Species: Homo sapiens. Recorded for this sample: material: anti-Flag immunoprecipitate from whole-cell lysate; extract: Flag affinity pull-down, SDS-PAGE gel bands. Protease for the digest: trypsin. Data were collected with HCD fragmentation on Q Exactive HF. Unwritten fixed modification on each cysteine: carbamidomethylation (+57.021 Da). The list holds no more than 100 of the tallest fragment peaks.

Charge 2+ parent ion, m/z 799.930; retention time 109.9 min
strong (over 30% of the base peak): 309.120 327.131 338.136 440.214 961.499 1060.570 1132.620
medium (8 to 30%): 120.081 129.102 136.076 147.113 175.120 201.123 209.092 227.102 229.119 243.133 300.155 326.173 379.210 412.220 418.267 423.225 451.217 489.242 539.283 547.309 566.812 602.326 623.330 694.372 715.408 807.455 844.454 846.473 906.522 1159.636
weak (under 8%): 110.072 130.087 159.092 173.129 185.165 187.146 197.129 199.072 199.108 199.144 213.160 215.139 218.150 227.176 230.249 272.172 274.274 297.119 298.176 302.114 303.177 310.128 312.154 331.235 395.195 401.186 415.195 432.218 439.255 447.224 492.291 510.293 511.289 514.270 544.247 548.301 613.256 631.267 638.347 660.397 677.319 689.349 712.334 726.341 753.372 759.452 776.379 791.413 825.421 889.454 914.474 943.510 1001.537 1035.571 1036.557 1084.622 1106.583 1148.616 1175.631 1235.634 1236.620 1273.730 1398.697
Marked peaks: y1 at 147.113; y2 at 218.150; y3 at 331.235; y4 at 418.267; y5 at 547.309; y6 at 660.397; y7 at 846.473; y8 at 961.499; y9 at 1060.570; y10 at 1159.636; b2 at 199.072; b3 at 327.131; b4 at 440.214; b5 at 539.283; b6 at 638.347; b7 at 753.372; y1-H2O at 129.102; y1-NH3 at 130.087; y2-NH3 at 201.123; b3-H2O at 309.120; a4 at 412.220; a5 at 511.289; p-NH3^2 at 791.413; int. VDW at 401.186; int. DWL at 415.195; int. VDWL at 514.270; Imm-W at 159.092
Proposed peptides:
1. [Gln->pyro-Glu]-QSQLVVDWLESIAK (99%)
Modified residues: cyclisation to pyroglutamate on the N-terminus
Share of listed intensity explained: 43%
Backbone bonds with an ion: 12 of 13
Observed mass: 1597.845 Da
Order not fixed by the main ion series: Q1-S2